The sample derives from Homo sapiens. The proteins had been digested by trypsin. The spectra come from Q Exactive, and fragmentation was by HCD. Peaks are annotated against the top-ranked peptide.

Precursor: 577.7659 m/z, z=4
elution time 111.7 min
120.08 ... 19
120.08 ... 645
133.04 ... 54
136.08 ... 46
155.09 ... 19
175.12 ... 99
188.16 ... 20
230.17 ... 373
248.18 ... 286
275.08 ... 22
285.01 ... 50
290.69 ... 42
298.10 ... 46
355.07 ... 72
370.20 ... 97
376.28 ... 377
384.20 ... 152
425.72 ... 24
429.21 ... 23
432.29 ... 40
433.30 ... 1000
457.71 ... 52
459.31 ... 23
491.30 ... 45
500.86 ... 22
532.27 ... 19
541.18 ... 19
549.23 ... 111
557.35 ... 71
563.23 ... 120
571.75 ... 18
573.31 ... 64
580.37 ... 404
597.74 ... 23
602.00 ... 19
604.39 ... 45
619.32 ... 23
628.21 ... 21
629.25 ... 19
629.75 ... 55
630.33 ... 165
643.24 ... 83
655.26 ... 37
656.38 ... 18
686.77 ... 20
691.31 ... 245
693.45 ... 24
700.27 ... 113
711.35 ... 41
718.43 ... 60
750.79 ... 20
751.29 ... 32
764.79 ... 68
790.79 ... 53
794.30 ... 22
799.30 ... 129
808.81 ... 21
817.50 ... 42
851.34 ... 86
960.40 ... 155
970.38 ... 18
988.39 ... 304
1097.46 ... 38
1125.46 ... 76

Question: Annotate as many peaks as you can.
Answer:
376.28 y1 +K(tmt)
433.30 y2 +G
580.37 y3 +F
290.69 y3^2+
693.45 y4 +L
429.21 b3 +(ac)-TER
691.31 b5 +FD
851.34 b6 +C(cam)
988.39 b7 +H
1125.46 b8 +H
563.23 b8^2+
643.24 b9^2+ +C(cam)
700.27 b10^2+ +N
764.79 b11^2+ +E
970.38 b7-H2O
799.30 b12-H2O^2+
960.40 a7
1097.46 a8
275.08 C(cam)N internal
298.10 C(cam)H internal
541.18 HC(cam)NE internal
120.08 F immonium
133.04 C(cam) immonium
230.17 cleaved tag

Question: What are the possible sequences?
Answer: (ac)-TERFDC(cam)HHC(cam)NESLFGK(tmt)
Match probability: 0.99
Close rivals: n/a

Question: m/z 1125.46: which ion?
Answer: m/z 1125.46 is due to b8, that is, the first 8 residues (TERFDCHH), charge 1+.